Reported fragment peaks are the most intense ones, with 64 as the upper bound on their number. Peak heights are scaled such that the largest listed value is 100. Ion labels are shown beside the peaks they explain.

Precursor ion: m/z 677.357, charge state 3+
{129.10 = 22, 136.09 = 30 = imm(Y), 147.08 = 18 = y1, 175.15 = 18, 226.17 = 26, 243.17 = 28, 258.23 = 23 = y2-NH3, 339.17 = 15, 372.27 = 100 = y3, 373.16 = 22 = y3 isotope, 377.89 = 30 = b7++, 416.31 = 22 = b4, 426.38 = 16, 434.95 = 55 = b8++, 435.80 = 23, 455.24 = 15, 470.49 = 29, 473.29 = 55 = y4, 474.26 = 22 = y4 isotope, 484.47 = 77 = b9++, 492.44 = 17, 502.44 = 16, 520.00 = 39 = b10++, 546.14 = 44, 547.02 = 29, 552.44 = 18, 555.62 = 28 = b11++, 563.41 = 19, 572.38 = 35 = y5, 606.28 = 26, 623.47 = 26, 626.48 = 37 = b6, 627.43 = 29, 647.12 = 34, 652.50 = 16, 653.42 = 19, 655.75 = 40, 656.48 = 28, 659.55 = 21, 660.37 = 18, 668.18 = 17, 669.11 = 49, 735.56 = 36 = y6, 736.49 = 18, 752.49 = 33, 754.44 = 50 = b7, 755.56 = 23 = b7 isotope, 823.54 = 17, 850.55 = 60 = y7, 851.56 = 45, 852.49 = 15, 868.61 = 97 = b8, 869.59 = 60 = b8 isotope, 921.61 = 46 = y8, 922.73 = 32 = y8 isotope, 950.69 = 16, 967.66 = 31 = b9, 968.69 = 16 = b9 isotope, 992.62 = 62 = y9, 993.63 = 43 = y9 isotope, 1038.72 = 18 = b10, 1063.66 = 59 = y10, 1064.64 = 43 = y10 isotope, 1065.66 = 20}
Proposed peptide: KGETPLQNVAAADYVTPQK (0.99)
Monoisotopic mass: 2029.0480 Da
Share of listed intensity explained: 61%
Cleavages seen: 13 of 18
Precursor neutral mass: 2029.049 Da

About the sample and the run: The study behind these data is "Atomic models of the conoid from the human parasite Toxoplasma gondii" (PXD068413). Biological source: Toxoplasma gondii. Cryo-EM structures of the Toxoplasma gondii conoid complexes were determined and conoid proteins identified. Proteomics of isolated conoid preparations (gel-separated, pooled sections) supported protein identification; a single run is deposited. The protease here was trypsin. Source instrument: Orbitrap Eclipse. Fragment tolerance: 0.5 m/z.